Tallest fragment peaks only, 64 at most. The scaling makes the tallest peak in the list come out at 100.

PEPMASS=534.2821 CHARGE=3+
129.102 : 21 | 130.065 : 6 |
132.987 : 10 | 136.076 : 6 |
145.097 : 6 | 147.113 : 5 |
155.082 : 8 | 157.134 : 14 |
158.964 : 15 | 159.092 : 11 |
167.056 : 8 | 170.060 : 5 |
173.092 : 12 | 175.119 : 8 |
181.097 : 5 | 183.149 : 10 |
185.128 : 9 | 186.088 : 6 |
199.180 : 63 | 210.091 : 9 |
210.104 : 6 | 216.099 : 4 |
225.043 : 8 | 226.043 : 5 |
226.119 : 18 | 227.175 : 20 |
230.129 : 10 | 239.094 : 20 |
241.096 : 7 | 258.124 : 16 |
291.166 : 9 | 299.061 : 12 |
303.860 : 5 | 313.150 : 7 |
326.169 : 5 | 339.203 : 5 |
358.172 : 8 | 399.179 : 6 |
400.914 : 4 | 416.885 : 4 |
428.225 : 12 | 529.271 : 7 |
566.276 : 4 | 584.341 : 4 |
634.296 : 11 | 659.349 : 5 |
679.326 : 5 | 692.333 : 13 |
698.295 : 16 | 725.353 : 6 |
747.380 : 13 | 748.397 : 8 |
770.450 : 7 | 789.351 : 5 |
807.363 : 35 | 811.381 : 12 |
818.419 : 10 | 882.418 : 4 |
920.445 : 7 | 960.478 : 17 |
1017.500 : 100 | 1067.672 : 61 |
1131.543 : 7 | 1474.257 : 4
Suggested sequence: IIATANPIDYTHSGK [confident, 99%]
Elemental formula: C71H113N19O23; Monoisotopic mass: 1599.8257 Da; Precursor error: -0.7 ppm; Explained intensity: 43%; Bond coverage: 10 of 14; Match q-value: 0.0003; Protein match: Putative Mg-chelatase subunit (NVIE_008220, A0A060HIB4); Precursor neutral mass: 1599.824 Da
Fragment assignments: y1-H2O at 129.102, Imm-Y at 136.076, y1 at 147.113, a2 at 199.180, b2 at 227.175, y3 at 291.166, internal-PID at 326.169, internal-ATAN at 358.172, y4 at 428.225, y5 at 529.271, y10^2 at 566.276, b6 at 584.341, y13-NH3^2 at 679.326, y6 at 692.333, y7-H2O at 789.351, y7 at 807.363, y8 at 920.445, y9 at 1017.500, y10 at 1131.543

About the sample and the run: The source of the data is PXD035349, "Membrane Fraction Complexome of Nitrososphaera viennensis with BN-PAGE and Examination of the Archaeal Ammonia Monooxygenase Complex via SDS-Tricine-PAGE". The specimen is from Nitrososphaera viennensis EN76. Sample details: strain: EN76; material: membrane fraction; medium: freshwater medium with ammonium chloride and pyruvate; setting: continuous bioreactor culture; extract: n-dodecyl-beta-D-maltoside solubilised membrane proteins, gel bands. The protease here was trypsin. Instrument of acquisition: Q Exactive HF. Fragments with a clear isotope pattern were recalculated as singly charged ions.